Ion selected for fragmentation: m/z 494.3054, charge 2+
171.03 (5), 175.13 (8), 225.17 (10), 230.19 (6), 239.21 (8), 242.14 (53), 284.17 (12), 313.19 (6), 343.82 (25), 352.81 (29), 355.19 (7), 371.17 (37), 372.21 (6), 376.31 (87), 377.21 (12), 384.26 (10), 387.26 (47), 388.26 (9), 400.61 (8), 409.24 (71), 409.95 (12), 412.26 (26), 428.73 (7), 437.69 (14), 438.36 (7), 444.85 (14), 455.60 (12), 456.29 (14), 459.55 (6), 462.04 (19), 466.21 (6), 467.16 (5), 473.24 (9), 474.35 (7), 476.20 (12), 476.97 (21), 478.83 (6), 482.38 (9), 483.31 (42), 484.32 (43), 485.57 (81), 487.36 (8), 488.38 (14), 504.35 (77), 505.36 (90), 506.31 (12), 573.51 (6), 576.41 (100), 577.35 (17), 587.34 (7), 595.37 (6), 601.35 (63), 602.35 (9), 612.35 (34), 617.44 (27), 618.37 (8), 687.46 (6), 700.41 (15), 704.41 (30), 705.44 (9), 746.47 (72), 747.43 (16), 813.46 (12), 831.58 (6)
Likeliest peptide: VALQAEK[+229.1629] 99%
Explained intensity: 48% | Bonds covered: 6 of 6 | Order not shown by the fragments: none
Fragment assignments:
ion	m/z
b2	171.03
b3	284.17
y4++	352.81
y1	376.31
y1 isotope	377.21
a4	384.26
y5++	409.24
b4	412.26
y6++	444.85
b5-NH3	466.21
b5	483.31
precursor-H2O++	485.57
y2-H2O	487.36
y2	505.36
y2 isotope	506.31
y3	576.41
y3 isotope	577.35
b6-NH3	595.37
b6	612.35
y4-NH3	687.46
y4	704.41
y4 isotope	705.44

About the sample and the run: Species sampled: Homo sapiens. Conditions of this sample: strain: SH-SY5Y; material: cell lysate; extract: streptavidin enrichment of probe-labelled proteins. The protease here was trypsin. Instrument: Orbitrap Fusion Lumos (fragmentation by CID). Fragment masses are of low resolution, good to about 0.5 m/z.